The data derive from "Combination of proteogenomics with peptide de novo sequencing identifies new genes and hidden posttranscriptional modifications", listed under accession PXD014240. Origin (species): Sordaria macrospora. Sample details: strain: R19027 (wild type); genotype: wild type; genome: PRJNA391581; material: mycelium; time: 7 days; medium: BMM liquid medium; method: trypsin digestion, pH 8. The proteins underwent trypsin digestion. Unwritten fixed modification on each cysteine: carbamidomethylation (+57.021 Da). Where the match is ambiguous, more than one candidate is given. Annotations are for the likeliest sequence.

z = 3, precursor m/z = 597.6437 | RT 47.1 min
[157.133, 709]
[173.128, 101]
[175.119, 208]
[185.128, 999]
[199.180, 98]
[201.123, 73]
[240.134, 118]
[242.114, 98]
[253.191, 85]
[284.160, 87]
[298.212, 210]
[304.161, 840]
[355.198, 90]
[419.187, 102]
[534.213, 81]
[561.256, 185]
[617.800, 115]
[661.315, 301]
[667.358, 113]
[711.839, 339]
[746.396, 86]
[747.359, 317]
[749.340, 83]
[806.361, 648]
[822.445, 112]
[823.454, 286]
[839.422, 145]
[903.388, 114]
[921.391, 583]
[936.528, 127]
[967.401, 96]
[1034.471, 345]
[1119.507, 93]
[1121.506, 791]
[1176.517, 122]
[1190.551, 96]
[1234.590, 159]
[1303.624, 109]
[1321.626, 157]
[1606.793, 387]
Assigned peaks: y1 +R = 175.119, y2 +E = 304.161, y3 +D = 419.187, y4 +D = 534.213, y6 +SK = 749.340, y7 +G = 806.361, y8 +D = 921.391, y9 +L = 1034.471, y10 +S = 1121.506, y10(2+) = 561.256, y11 +L = 1234.590, y11(2+) = 617.800, y12 +S = 1321.626, y12(2+) = 661.315, y13(2+) +T = 711.839, y14(2+) +A = 747.359, y15 +L = 1606.793, y16(2+) +A = 839.422, b2 +IA = 185.128, b3 +L = 298.212, y8-18 = 903.388, y12-18 = 1303.624, a2 = 157.133, int SL-28 = 173.128, int SL = 201.123
Likeliest peptide: IALATSLSLDGSKDDER
ID confidence: 99%
Modifications: none
Precursor error: +2.0 ppm
Cleavages seen: 15 of 16
Protein's organism: Sordaria macrospora
Neutral mass: 1789.909 Da
Stretches of unproven order: S12-K13